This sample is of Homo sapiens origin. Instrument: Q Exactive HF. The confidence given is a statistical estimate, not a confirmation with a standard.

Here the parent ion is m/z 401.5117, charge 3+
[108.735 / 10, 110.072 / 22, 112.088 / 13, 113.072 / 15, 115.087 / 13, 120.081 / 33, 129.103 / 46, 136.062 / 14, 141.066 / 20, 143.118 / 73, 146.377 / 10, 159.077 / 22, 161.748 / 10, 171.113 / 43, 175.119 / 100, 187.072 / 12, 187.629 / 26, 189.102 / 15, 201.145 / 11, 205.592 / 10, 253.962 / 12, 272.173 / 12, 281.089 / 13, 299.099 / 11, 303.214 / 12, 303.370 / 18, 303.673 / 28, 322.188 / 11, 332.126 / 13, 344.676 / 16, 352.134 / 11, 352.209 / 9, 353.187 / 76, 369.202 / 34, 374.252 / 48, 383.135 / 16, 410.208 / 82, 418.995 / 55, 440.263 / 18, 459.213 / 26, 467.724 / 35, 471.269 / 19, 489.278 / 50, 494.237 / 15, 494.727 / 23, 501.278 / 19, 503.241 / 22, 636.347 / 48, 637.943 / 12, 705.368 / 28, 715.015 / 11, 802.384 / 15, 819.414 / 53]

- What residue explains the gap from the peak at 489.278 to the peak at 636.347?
  The match is phenylalanine (F): gap 147.069, residue mass 147.068.

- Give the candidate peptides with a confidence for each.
  * VADNS[+79.9663]FDAKR	0.99

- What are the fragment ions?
  y1 175.119 | y2 303.214 | y3 374.252 | y3(2+) 187.629 | y4 489.278 | y5 636.347 | b2 171.113 | y4-H2O 471.269 | y6-H3PO4 705.368 | y6-H3PO4(2+) 353.187 | y7-H3PO4 819.414 | y7-H3PO4(2+) 410.208 | y8-H3PO4(2+) 467.724 | y9-H3PO4(2+) 503.241 | a2 143.118 | int(AD-CO) 159.077 | int(AD) 187.072 | R-NH3 immonium 112.088 | F immonium 120.081

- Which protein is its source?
  Nucleolar and coiled-body phosphoprotein 1 (NOLC1, Q14978), residues 639 to 648.